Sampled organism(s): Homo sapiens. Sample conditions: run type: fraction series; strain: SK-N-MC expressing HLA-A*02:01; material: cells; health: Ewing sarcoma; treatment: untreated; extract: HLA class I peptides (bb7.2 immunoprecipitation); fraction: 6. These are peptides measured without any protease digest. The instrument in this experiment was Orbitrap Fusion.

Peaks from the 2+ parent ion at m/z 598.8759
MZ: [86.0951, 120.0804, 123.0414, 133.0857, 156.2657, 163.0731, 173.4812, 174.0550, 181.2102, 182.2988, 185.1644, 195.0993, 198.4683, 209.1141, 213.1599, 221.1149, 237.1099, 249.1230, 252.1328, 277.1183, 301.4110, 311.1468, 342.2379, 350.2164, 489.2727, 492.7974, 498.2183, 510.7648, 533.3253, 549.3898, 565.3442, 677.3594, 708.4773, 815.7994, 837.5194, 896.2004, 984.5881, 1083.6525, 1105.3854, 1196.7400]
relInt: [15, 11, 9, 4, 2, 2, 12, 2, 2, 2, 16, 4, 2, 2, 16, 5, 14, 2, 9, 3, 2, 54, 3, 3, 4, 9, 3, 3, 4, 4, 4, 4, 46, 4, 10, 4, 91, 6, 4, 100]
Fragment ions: y3 342.24, y6 708.48, y7 837.52, y8 984.59, y8²⁺ 492.80, y9 1083.65, b2 213.16, b4 489.27, b9²⁺ 533.33, a2 185.16, precursor 1196.74, internal-FE-CO 249.12, internal-FE 277.12, immonium L/I 86.10, immonium F 120.08
Leading candidate: IVFEPRLPLL
Posterior probability: 0.99
Intensity explained: 68%
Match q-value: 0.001
Taxon: Homo sapiens
Precursor neutral mass: 1195.737 Da
Residues whose order the peaks leave open: P5-L7, P8-L9